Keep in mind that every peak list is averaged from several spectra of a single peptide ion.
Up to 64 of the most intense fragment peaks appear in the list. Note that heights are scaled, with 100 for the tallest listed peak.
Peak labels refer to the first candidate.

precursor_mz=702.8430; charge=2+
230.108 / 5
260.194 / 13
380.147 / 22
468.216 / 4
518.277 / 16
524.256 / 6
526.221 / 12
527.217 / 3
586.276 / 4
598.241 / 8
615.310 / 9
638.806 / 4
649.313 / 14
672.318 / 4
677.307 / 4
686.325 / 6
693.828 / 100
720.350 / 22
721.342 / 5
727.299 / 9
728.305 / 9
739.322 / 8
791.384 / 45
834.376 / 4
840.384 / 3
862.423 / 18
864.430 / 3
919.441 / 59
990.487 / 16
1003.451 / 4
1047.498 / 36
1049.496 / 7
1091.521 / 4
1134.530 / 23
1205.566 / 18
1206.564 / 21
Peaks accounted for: 260.194 = y2, 518.277 = y4, 649.313 = y5, 720.350 = y6, 791.384 = y7, 862.423 = y8, 919.441 = y9, 990.487 = y10, 1047.498 = y11, 524.256 = y11^2+, 1134.530 = y12, 1205.566 = y13, 638.806 = y14^2+, 468.216 = b6-H2O, 526.221 = b7-NH3, 739.322 = b10-NH3, 693.828 = parent-H2O^2+, 230.108 = AAS internal, 527.217 = b7-NH3 13C, 721.342 = y6 13C, 1206.564 = y13 13C
Proposed sequence: QAASGAGAAAMEELK - confident
Modifications: none
Elemental formula: C57H97N17O22S
Calculated monoisotopic mass: 1403.6715 Da

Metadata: Species of origin: Zea mays. The experiment used CID for fragmentation.